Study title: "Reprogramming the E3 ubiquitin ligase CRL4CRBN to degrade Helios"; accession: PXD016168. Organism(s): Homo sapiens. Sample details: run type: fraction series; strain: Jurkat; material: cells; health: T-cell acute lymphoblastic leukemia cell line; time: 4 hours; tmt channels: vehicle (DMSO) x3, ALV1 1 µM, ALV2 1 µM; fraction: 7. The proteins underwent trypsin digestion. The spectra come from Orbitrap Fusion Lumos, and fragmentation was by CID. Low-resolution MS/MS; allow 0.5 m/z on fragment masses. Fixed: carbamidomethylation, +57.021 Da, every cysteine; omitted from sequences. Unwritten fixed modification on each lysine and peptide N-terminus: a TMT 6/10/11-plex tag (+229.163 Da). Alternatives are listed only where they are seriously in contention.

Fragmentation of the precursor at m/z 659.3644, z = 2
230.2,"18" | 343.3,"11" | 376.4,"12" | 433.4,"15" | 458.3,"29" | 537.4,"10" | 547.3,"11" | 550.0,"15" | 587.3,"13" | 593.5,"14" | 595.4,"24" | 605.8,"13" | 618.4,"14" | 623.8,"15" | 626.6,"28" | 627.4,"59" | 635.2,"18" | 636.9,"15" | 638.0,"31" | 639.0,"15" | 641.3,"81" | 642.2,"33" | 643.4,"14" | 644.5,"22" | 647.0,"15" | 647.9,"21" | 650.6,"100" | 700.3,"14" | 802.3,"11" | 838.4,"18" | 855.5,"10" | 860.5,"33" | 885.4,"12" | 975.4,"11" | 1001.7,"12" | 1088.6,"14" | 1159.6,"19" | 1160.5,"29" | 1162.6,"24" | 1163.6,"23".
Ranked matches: {"SYGYANGK": "99%"}
Mods: only the fixed ones | Theoretical neutral mass: 1316.7130 Da | Mass error: +0.9 ppm | Intensity explained: 24% | Bonds covered: 7 of 7 | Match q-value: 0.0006 | Protein: Coiled-coil domain-containing protein 34 (CCDC34, Q96HJ3) | Species: Homo sapiens | Residues whose order the peaks leave open: none
Fragment annotation: 650.6 (parent-H2O^2+), 838.4 (y6), 433.4 (y2), 618.4 (y4), 700.3 (b4), 885.4 (b6), 376.4 (y1), 1001.7 (y7), 547.3 (y3), 537.4 (b3)